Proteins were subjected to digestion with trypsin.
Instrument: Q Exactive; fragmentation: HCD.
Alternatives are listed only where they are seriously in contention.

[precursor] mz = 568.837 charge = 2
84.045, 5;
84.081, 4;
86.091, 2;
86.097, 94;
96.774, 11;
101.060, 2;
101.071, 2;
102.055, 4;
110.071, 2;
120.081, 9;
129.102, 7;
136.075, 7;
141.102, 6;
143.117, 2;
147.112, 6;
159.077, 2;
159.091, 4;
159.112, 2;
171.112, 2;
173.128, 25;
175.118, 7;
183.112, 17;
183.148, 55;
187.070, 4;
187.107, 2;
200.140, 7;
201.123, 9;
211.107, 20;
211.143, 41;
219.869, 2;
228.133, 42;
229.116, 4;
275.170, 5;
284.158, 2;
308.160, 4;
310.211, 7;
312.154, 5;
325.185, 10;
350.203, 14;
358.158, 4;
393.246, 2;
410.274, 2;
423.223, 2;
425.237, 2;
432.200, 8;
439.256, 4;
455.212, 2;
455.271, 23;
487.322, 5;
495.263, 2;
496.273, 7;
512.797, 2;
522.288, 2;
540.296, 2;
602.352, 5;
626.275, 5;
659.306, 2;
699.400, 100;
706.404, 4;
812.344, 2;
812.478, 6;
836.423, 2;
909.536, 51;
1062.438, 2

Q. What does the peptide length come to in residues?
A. Length: 11 residues.

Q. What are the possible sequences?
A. LNPLPDVLAGK [99%]

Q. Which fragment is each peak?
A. 147.112 y1, 275.170 y3, 487.322 y5, 602.352 y6, 699.400 y7, 350.203 y7^2, 812.478 y8, 909.536 y9, 455.271 y9^2, 228.133 b2, 325.185 b3, 129.102 y1-H2O, 187.107 y2-NH3, 211.107 b2-NH3, 308.160 b3-NH3, 200.140 a2, 183.148 int. PL-CO, 211.143 int. PL, 312.154 int. PDV, 423.223 int. PLPD, 425.237 int. LPDV, 496.273 int. PDVLA, 522.288 int. PLPDV, 84.081 Imm-K-NH3, 86.097 Imm-L/I